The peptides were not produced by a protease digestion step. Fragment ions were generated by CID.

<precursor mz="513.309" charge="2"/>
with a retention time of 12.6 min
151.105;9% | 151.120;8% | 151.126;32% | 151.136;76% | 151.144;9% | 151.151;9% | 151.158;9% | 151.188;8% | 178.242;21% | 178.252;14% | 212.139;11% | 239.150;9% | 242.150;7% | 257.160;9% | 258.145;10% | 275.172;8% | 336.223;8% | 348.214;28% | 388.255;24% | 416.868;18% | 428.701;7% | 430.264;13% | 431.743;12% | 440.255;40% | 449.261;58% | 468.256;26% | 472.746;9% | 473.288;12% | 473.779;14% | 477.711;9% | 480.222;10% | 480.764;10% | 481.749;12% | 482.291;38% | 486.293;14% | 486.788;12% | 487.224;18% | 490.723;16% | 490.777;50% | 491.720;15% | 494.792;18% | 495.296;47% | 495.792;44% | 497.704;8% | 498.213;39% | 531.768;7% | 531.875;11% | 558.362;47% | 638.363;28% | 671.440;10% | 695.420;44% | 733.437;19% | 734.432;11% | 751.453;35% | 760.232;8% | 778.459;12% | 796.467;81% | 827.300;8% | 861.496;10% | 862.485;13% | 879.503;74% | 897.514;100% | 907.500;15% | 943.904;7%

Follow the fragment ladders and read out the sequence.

From precursor m/z 513.309 and charge 2+, the neutral mass comes to 1024.603 Da.

y ladder, read from the C-terminal end, beginning with water plus a proton (19.018):
y2 275.172: +256.154 = possibly K + Q
y3 388.255: +113.083 = L/I
y5 558.362: +170.107 = possibly A + V, or G + L/I
y6 695.420: +137.058 = H
y7 796.467: +101.047 = T
y8 897.514: +101.047 = T
Delta (MH+ - last y): 128.10 = K

For the b series, read from the N-terminus and start from a proton (1.007):
b 468.256: +467.249 = a gap (residues unknown)
b 638.363: +170.107 = possibly A + V, or G + L/I
b 751.453: +113.090 = L/I
b 879.503: +128.050 = Q
From the end of the b ladder to the whole peptide (MH+, less water): 128.10 = K

So far the sequence reads KTTH<gap 170.107>LQK, with masses in place of the unread parts. I and L are not distinguished.

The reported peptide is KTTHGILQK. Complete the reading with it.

170.107 Da is GI, whose residues add up to 170.106.
Peptide mass: 1024.603 Da (calculated).

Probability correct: 99%
Fragment assignments:
897.514  y8
796.467  y7
879.503  b8
449.261  y8++
558.362  y5
695.420  y6
440.255  b8++
751.453  b7
638.363  b6
348.214  y6++
468.256  b4
388.255  y3
733.437  b7-H2O
862.485  b8-NH3
778.459  y7-H2O
431.743  b8-NH3++
212.139  b2-H2O
861.496  b8-H2O
258.145  y2-NH3
257.160  y2-H2O
275.172  y2
242.150  internal LQ